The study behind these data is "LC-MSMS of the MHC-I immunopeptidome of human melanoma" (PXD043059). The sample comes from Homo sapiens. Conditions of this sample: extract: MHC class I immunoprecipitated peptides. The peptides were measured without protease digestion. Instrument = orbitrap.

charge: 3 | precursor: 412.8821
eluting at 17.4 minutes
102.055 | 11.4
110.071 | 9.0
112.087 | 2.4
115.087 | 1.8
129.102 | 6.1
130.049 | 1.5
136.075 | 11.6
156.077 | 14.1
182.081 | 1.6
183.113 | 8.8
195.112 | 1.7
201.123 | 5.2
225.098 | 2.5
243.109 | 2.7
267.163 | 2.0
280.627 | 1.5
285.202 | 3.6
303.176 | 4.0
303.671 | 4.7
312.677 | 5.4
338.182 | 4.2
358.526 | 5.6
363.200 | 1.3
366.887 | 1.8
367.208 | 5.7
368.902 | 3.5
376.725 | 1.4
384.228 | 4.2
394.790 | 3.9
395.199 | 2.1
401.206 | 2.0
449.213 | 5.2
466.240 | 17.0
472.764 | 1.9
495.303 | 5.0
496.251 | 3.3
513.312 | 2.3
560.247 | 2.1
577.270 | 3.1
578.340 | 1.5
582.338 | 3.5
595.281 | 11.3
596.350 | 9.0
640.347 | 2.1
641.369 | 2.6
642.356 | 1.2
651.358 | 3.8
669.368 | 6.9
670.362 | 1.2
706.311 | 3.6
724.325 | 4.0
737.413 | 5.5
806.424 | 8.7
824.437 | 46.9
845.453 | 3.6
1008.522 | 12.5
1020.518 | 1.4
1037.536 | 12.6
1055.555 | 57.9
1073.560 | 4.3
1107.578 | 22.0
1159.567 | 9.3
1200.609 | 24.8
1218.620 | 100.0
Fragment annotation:
182.081  y1
338.182  y2
466.240  y3
595.281  y4
724.325  y5
1008.522  y7
1107.578  y8
513.312  b4
642.356  b5
1055.555  b8
449.213  y3-NH3
577.270  y4-H2O
706.311  y5-H2O
496.251  y7-NH3(2+)
367.208  b3-H2O
495.303  b4-H2O
312.677  b5-H2O(2+)
102.055  a1
201.123  a2
112.087  immonium R-NH3
136.075  immonium Y
ID: EVRKEEQRY
Certainty: confident
PTMs: none | Elemental formula: C52H85N17O18 | Precursor mass error: -1.1 ppm | Protein match: Something about silencing protein 10 (UTP3, Q9NQZ2) | Residues: 453-461 | Species: Homo sapiens | Observed mass: 1235.624 Da | Stretches of unproven order: R3-K4